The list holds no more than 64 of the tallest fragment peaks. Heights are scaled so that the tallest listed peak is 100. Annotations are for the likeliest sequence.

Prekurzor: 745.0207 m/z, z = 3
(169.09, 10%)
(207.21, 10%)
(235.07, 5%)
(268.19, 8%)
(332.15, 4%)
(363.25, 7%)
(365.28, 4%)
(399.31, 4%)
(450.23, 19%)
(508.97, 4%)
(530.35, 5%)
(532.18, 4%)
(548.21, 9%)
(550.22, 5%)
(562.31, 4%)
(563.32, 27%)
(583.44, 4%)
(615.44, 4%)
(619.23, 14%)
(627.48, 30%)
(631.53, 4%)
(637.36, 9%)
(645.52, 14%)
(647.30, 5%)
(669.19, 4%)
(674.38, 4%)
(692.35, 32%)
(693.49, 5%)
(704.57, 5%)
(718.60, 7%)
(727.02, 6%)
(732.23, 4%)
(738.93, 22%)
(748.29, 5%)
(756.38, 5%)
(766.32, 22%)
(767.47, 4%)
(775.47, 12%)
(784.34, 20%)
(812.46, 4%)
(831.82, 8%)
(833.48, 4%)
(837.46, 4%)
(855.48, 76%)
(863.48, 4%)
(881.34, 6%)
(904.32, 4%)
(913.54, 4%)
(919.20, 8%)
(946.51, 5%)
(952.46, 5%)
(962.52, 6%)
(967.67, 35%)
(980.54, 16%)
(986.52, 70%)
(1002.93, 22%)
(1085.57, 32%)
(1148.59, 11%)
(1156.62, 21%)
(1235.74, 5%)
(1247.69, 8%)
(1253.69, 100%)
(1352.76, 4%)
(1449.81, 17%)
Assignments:
| m/z | ion |
|---|---|
| 207.21 | a2 |
| 235.07 | b2 |
| 363.25 | y3 |
| 450.23 | y4 |
| 530.35 | b10-18^2 |
| 548.21 | b5-18 |
| 563.32 | y5 |
| 615.44 | b12-18^2 |
| 619.23 | b6-18 |
| 627.48 | y11^2 |
| 637.36 | b6 |
| 674.38 | y6-18 |
| 692.35 | y6 |
| 693.49 | y6 M+1 |
| 756.38 | a7 |
| 766.32 | b7-18 |
| 767.47 | b7-18 M+1 |
| 784.34 | b7 |
| 837.46 | y7-18 |
| 855.48 | y7 |
| 863.48 | b8-18 |
| 881.34 | b8 |
| 952.46 | a9 |
| 962.52 | b9-18 |
| 980.54 | b9 |
| 986.52 | y8 |
| 1085.57 | y9 |
| 1148.59 | b11 |
| 1156.62 | y10 |
| 1235.74 | y11-18 |
| 1247.69 | b12 |
| 1253.69 | y11 |
| 1352.76 | y12 |
| 1449.81 | y13 |
Candidate: SFTDDAFPVPAVMYELSSTR
Assignment confidence: high, 99%
Other contenders: none found
Calculated mass: 2232.0409 Da; Error: -0.3 ppm; Share of listed intensity explained: 73%; Bonds covered: 13 of 19; Measured neutral mass: 2232.040 Da; Order taken from the database: S1-F2, T3-A6, S18-R20

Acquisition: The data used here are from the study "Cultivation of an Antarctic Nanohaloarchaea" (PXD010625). Experimental condition: run type: fraction series; organism: Candidatus Nanohaloarchaeum antarcticus with Halorubrum lacusprofundi (enrichment co-culture); material: cells (whole cell protein extract); extract: SDS-PAGE gel slice, in-gel trypsin digest; fraction: gel slice 95-175 kDa. The peptides come from proteins digested with trypsin. Mass spectrometer: Orbitrap Fusion Lumos. Expect fragment mass errors of up to 0.5 m/z.